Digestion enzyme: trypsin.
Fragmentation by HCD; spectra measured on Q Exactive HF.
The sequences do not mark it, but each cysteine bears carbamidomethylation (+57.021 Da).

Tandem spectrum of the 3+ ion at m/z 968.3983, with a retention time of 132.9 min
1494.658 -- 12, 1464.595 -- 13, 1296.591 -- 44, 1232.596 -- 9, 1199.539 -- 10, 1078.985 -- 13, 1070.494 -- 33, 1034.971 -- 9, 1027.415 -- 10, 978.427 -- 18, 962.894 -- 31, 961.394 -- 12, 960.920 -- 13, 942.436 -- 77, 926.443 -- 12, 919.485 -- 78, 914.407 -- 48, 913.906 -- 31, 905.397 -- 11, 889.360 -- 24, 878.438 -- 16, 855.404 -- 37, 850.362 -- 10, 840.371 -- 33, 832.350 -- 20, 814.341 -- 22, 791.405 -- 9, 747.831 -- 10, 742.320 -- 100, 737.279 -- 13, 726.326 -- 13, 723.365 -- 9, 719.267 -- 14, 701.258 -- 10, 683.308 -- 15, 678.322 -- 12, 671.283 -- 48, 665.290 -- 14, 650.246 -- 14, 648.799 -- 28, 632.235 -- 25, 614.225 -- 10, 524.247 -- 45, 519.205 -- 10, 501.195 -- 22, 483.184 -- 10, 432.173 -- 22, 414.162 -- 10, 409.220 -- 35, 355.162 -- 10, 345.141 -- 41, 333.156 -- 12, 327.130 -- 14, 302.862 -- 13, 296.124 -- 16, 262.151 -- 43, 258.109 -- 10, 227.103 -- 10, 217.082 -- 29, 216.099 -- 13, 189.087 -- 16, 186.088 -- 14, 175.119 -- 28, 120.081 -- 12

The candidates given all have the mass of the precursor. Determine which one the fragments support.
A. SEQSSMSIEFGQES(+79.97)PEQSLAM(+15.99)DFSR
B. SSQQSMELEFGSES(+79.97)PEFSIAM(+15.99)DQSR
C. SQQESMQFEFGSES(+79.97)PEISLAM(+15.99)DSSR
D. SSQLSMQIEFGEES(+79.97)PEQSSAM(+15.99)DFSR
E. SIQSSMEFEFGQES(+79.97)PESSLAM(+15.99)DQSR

(A)

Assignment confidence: 99%
Annotated peaks: 742.320 = y6 | 942.436 = y8 | 671.283 = y5 | 914.407 = y16-98^2 M+1 | 524.247 = y4 | 1296.591 = y11 | 262.151 = y2 | 345.141 = b3 | 855.404 = y7 | 409.220 = y3 | 840.371 = y15-98^2 | 1070.494 = y9 | 913.906 = y16-98^2 | 962.894 = y16^2 | 217.082 = b2 | 175.119 = y1 | 648.799 = y11^2 | 632.235 = b6-18 | 889.360 = y15^2 | 501.195 = b5-18 | 432.173 = b4 | 832.350 = b8-18 | 978.427 = y17-98^2 | 878.438 = y8-64 | 189.087 = a2 | 683.308 = y12-98^2 | 650.246 = b6 | 719.267 = b7-18 | 186.088 = int(GQ) | 327.130 = b3-18 | 216.099 = int(QS) | 737.279 = b7 | 961.394 = b9-18 | 678.322 = y6-64 | 1494.658 = y13-98 | 333.156 = int(FGQ) | 120.081 = F immonium | 1027.415 = y17^2 | 747.831 = y13-98^2 | 355.162 = int(PEQ) | 850.362 = b8 | 414.162 = b4-18 | 227.103 = int(PE) | 1199.539 = y10 | 258.109 = int(EQ) | 519.205 = b5 | 1034.971 = y18-98^2 | 791.405 = y7-64 | 1232.596 = y11-64